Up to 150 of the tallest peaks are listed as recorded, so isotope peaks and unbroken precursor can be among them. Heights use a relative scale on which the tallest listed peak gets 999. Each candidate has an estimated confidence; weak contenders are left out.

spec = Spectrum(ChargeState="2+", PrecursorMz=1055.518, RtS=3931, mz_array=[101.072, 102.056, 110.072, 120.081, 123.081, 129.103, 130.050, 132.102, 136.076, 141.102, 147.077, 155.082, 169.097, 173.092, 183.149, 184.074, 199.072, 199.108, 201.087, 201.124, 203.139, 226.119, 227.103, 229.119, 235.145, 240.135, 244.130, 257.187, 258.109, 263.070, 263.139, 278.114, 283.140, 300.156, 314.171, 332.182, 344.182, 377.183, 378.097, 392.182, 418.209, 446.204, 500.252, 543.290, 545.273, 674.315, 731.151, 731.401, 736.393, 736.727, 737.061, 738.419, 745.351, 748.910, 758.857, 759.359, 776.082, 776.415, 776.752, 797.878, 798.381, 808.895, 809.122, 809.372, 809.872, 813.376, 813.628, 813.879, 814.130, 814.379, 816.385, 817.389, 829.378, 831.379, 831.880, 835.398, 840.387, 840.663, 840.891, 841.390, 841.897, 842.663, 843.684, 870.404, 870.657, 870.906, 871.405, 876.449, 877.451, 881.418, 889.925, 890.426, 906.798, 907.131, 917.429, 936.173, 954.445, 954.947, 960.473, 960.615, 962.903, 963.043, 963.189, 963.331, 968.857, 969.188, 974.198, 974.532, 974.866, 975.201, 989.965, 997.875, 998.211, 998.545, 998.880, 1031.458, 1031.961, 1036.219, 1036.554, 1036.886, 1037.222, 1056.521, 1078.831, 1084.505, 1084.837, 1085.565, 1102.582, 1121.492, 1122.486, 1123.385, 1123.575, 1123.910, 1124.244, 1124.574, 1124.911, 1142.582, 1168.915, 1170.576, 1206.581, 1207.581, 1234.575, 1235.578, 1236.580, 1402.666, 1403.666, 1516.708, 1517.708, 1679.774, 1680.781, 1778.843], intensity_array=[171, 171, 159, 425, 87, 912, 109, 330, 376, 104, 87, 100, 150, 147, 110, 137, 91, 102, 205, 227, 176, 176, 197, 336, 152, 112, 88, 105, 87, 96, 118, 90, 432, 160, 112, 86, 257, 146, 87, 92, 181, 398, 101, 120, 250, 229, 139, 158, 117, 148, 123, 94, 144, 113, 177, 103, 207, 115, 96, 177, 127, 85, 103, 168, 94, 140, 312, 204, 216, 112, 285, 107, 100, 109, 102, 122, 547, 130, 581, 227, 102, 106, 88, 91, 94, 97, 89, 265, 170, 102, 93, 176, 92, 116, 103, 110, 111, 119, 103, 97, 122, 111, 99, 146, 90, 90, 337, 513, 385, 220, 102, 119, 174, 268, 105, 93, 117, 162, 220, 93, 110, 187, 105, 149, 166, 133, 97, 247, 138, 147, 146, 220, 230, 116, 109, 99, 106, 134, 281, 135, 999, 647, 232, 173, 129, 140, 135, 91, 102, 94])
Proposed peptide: GTVERTGDTGM(+15.99)LPANYVEAI
Estimated probability: 99%
Formula: C89H144N24O33S | Theoretical neutral mass: 2109.0048 Da | Matched intensity: 40% | Protein: LIM and SH3 domain protein 1 (Lasp1, Q61792) | Residues: 244-263 | Protein's organism: Mus musculus | Precursor neutral mass: 2109.021 Da | Stretches of unproven order: G1-R5, T6-D8, G10-M11, P13-A14
Fragment assignments:
- y1, 132.10
- y2, 203.14
- y3, 332.18
- y8, 876.45
- b5, 543.29
- b8, 816.39
- b9, 917.43
- b11, 1121.49
- b12, 1234.58
- b14, 1402.67
- b15, 1516.71
- b15(2+), 758.86
- b16, 1679.77
- b16(2+), 840.39
- b17, 1778.84
- b17(2+), 889.93
- b18(2+), 954.45
- b19(2+), 989.97
- y3-H2O, 314.17
- b3-H2O, 240.14
- b12-CH4SO, 1170.58
- b16-H2O(2+), 831.38
- b17-NH3(2+), 881.42
- a12, 1206.58
- PAN internal, 283.14
- VEA internal, 300.16
- NYV internal, 377.18
- YVE internal, 392.18
- PANY internal, 446.20
- PANYV internal, 545.27
- PANYVE internal, 674.32
- imm(E), 102.06
- imm(Y), 136.08
- b15(2+)+i, 759.36
- b8+i, 817.39
- b16-H2O(2+)+i, 831.88
- b16(2+)+i, 840.89
- b16(2+)+2i, 841.39
- b16(2+)+3i, 841.90
- y8+i, 877.45
- b17(2+)+i, 890.43
- b18(2+)+i, 954.95
- b11+i, 1122.49
- a12+i, 1207.58
- b12+i, 1235.58
- b12+2i, 1236.58
- b14+i, 1403.67
- b15+i, 1517.71
- b16+i, 1680.78

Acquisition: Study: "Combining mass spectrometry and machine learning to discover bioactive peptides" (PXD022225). Organism(s): Mus musculus. Conditions of this sample: material: brain; strain: C57BL/KS; genotype: Lepr db/+; health: lean control; time: age 15 weeks. The analysis was done without digesting the sample with a protease. Fragmentation was carried out by HCD.